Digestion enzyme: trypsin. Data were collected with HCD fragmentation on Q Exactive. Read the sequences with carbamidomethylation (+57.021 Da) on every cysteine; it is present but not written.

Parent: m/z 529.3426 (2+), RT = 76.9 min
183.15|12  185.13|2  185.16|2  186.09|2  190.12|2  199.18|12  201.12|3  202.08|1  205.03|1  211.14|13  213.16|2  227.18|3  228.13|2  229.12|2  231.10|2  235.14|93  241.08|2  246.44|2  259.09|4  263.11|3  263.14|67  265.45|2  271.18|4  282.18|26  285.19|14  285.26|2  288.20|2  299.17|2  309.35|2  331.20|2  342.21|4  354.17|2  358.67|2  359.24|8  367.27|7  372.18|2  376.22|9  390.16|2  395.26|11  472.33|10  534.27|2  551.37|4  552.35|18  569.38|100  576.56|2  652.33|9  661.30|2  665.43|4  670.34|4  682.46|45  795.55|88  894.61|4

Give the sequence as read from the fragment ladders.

Precursor m/z 529.3426 at 2+ works out to 1056.671 Da neutral mass.

y ladder from the C-terminus, baseline water + proton = 19.018:
y2 288.20: +269.18 = possibly L/I + R (order not shown)
y3 359.24: +71.04 = A
y4 472.33: +113.09 = L/I
y5 569.38: +97.05 = P
y6 682.46: +113.08 = L/I
y7 795.55: +113.09 = L/I
y8 894.61: +99.06 = V
From the last y ion to the whole peptide (MH+): 163.07 = Y

The b series goes from the N-terminus, and its starting value is a proton (1.007):
b2 263.14: +262.13 = possibly V + Y (order not shown)
b3 376.22: +113.08 = L/I

The steps fix YVLLPLA(269.18 Da), where a mass stands for residues that they leave open. Leu and Ile weigh the same, so both are written L.

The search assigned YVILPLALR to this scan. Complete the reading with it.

Gap 269.18 -> LR (269.185)
Whole peptide: calculated 1056.670 Da, measured 1056.671.

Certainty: 0.99
Assignments: 183.15 (LP-CO internal), 185.13 (LA internal), 185.16 (VI-CO internal), 199.18 (IL-CO internal), 211.14 (LP internal), 213.16 (VI internal), 227.18 (IL internal), 235.14 (a2), 263.14 (b2), 271.18 (y2-NH3), 282.18 (PLA internal), 285.19 (y5(2+)), 288.20 (y2), 342.21 (y3-NH3), 359.24 (y3), 376.22 (b3), 395.26 (LPLA internal), 472.33 (y4), 552.35 (y5-NH3), 569.38 (y5), 665.43 (y6-NH3), 682.46 (y6), 795.55 (y7), 894.61 (y8)